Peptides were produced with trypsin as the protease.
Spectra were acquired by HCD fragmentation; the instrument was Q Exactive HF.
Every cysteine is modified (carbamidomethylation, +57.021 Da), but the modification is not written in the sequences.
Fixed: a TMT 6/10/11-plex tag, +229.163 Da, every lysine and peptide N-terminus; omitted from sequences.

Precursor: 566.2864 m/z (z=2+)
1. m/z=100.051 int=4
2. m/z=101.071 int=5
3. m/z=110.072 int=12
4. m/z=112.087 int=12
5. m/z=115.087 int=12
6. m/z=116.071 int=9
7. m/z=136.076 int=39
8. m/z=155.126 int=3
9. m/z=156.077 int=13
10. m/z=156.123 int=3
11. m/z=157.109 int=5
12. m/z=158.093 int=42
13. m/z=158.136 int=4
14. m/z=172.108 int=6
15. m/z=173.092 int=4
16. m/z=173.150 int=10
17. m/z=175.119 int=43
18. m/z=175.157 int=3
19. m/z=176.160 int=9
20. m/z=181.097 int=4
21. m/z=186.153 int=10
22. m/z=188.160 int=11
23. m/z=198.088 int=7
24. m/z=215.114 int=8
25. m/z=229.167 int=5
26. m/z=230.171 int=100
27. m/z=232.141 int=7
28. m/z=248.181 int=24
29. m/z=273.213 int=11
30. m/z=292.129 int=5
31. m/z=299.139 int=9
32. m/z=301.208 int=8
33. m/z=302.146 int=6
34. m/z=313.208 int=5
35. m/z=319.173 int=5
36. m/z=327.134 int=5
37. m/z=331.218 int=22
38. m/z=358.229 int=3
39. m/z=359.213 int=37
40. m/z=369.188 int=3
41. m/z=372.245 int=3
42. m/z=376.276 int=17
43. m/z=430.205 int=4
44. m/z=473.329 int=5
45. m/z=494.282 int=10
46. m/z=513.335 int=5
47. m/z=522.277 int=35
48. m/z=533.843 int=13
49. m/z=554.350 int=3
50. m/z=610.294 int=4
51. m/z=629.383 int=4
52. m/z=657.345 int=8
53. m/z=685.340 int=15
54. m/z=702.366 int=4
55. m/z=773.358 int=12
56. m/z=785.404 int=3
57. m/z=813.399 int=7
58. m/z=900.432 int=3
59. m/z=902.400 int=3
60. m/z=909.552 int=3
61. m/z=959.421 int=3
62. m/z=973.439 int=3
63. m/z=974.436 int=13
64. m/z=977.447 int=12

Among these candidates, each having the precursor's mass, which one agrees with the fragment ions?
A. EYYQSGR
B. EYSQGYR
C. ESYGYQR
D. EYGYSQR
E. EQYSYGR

A fits best. Matching the b and y ions to the spectrum gives 10 for A, 5 for B, 3 for C, 5 for D and 5 for E.

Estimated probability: 99%
Peaks accounted for: {"101.071": "imm. Q", "112.087": "imm. R-NH3", "136.076": "imm. Y", "157.109": "y1-H2O", "158.093": "y1-NH3", "175.119": "y1", "215.114": "y2-NH3", "230.171": "cleaved tag", "232.141": "y2", "292.129": "int(YQ)", "299.139": "int(YY-CO)", "302.146": "y3-NH3", "319.173": "y3", "327.134": "int(YY)", "331.218": "a1", "359.213": "b1", "430.205": "y4-NH3", "494.282": "a2", "522.277": "b2", "610.294": "y5", "657.345": "a3", "685.340": "b3", "773.358": "y6", "785.404": "a4", "813.399": "b4", "900.432": "b5"}